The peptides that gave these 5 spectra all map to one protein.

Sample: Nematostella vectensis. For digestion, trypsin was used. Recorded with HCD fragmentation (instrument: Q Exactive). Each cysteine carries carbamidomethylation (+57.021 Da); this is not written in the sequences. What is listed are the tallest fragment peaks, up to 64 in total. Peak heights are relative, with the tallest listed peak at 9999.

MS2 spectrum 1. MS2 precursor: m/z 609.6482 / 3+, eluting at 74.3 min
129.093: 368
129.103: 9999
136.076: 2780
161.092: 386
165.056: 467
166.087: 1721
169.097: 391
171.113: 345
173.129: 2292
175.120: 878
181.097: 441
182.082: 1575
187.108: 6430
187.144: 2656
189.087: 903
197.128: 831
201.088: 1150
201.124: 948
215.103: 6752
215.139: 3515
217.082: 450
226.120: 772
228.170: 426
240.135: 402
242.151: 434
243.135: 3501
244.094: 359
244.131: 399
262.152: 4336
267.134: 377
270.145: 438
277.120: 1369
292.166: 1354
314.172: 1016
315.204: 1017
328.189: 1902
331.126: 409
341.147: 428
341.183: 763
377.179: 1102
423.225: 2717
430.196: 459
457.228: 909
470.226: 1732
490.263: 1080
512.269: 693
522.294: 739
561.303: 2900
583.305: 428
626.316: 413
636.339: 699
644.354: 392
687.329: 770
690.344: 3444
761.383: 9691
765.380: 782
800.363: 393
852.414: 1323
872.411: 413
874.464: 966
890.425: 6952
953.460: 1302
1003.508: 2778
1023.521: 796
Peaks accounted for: 136.076 [immonium Y] | 166.087 [y1] | 226.120 [int TAA-H2O] | 244.131 [int TAA] | 270.145 [int PTA] | 277.120 [y2-H2O] | 292.166 [b2] | 314.172 [int AEI] | 331.126 [int SEN] | 341.183 [int PTAA] | 423.225 [y3] | 430.196 [int SENV] | 470.226 [int PTAAE] | 490.263 [b4] | 522.294 [y4] | 561.303 [b5] | 636.339 [y5] | 761.383 [b7] | 765.380 [y6] | 852.414 [y7] | 874.464 [b8] | 953.460 [y8]
Proposed peptides: {"YKPTAAEITSENVKEF": 0.99}

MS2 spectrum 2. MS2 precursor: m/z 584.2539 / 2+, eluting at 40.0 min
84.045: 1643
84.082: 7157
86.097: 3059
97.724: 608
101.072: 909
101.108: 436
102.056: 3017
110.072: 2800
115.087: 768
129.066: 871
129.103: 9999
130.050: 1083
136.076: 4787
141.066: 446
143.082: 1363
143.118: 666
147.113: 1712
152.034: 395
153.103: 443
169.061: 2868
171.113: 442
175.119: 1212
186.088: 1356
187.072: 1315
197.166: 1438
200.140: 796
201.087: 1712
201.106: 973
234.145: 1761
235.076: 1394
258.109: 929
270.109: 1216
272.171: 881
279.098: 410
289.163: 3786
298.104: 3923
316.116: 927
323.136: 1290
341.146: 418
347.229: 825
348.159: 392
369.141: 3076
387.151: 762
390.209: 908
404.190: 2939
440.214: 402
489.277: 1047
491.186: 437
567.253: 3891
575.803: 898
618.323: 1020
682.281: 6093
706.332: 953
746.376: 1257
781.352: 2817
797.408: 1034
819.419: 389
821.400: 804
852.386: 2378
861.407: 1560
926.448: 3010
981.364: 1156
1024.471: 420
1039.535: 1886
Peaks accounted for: 84.045 [immonium E-H2O] | 102.056 [a1] | 136.076 [immonium Y] | 169.061 [b2-H2O] | 175.119 [y1] | 187.072 [b2] | 258.109 [int GEA] | 289.163 [y3] | 298.104 [b3-H2O] | 316.116 [b3] | 369.141 [b4-H2O] | 387.151 [b4] | 404.190 [y4] | 567.253 [y5] | 682.281 [y6] | 781.352 [y7] | 852.386 [y8]
Proposed peptides: {"EGEAVDYN(deam)GGR": 0.99}

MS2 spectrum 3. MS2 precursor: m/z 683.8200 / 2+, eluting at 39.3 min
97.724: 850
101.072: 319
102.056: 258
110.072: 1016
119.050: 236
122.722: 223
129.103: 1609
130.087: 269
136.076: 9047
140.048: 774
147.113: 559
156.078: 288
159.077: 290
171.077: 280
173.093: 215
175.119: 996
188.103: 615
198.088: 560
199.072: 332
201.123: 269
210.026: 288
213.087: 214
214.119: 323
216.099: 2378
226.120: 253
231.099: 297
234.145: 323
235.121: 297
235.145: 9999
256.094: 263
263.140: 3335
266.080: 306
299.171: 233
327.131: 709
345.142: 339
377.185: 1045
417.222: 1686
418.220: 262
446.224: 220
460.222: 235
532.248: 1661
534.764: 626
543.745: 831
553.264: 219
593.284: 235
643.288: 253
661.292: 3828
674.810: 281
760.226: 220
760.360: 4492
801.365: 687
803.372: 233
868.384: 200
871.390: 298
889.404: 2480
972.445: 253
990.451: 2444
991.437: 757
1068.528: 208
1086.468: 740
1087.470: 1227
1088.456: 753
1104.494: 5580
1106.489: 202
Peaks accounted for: 101.072 [immonium Q] | 102.056 [immonium E] | 136.076 [immonium Y] | 175.119 [y1] | 188.103 [int NT-CO] | 198.088 [int NT-H2O] | 213.087 [int TE-H2O] | 214.119 [int VN] | 216.099 [int NT] | 231.099 [int TE] | 235.145 [a2] | 263.140 [b2] | 327.131 [int NTE-H2O] | 345.142 [int NTE] | 377.185 [b3] | 417.222 [y3] | 460.222 [b4-H2O] | 532.248 [y4] | 543.745 [y9-H2O 2+] | 593.284 [y10-H2O 2+] | 661.292 [y5] | 674.810 [prec-H2O 2+] | 760.360 [y6] | 871.390 [y7-H2O] | 889.404 [y7] | 972.445 [y8-H2O] | 990.451 [y8] | 1087.470 [y9-NH3] | 1104.494 [y9]
Proposed peptides: {"YVNTEVEDNQR": 0.99}

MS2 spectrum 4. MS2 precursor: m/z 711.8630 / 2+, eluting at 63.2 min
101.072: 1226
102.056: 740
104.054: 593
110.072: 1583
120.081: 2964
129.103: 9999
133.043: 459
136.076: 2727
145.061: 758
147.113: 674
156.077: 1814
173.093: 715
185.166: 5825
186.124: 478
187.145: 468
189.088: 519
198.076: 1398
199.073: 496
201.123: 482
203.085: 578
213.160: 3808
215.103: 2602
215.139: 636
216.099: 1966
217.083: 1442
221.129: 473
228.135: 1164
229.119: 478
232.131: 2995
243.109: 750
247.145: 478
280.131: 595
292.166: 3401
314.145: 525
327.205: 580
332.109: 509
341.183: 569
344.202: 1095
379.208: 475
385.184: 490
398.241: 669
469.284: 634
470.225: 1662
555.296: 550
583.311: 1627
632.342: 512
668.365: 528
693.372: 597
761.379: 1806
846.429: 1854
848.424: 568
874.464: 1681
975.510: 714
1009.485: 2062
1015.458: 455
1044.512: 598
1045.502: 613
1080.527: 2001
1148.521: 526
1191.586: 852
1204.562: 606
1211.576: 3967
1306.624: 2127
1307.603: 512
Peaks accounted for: 102.056 [immonium E] | 136.076 [immonium Y] | 215.103 [y2-NH3] | 232.131 [y2] | 292.166 [b2] | 327.205 [int KPT] | 341.183 [int PTAA] | 398.241 [int KPTA] | 470.225 [int PTAAE] | 583.311 [int PTAAEI] | 632.342 [b6] | 761.379 [b7] | 874.464 [b8] | 975.510 [b9] | 1045.502 [b10-NH3] | 1191.586 [b11]
Proposed peptides: {"YKPTAAEITSENV": 0.99}

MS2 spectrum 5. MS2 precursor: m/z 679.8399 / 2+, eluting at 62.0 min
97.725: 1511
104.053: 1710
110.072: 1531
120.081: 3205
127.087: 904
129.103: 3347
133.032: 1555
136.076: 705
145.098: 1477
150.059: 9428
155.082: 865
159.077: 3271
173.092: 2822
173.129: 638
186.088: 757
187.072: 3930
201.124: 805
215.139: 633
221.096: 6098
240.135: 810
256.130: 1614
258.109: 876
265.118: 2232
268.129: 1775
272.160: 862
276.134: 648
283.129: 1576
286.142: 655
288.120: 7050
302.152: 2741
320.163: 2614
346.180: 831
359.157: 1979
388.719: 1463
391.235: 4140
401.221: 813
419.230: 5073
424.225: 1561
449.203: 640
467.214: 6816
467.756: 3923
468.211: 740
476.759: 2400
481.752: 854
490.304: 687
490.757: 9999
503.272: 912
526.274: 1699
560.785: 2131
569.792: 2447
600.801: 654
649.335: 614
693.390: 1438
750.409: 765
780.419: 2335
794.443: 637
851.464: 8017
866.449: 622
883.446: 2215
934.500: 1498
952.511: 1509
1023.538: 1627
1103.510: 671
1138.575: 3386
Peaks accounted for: 104.053 [immonium M] | 150.059 [y1] | 159.077 [b2] | 221.096 [y2] | 256.130 [b3] | 258.109 [int ADA] | 288.120 [int TAD] | 359.157 [int ATAD] | 424.225 [b5] | 467.756 [b10-H2O 2+] | 476.759 [b10 2+] | 503.272 [b11-H2O 2+] | 560.785 [b12-H2O 2+] | 569.792 [b12 2+] | 600.801 [y12 2+] | 649.335 [b7-H2O] | 780.419 [b8] | 851.464 [b9] | 934.500 [b10-H2O] | 952.511 [b10] | 1023.538 [b11] | 1138.575 [b12]
Proposed peptides: {"TGPPAKDLATADAM": 0.99}

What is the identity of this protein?
Protein disulfide-isomerase (NEMVEDRAFT_v1g118540, A7SHH5).

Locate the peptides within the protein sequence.
TGPPAKDLATADAM (130-143), YVNTEVEDNQR (286-296), YKPTAAEITSENV (324-336), YKPTAAEITSENVKEF (324-339), EGEAVDYNGGR (446-456).

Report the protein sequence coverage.
52 of 481 residues, which is 11%.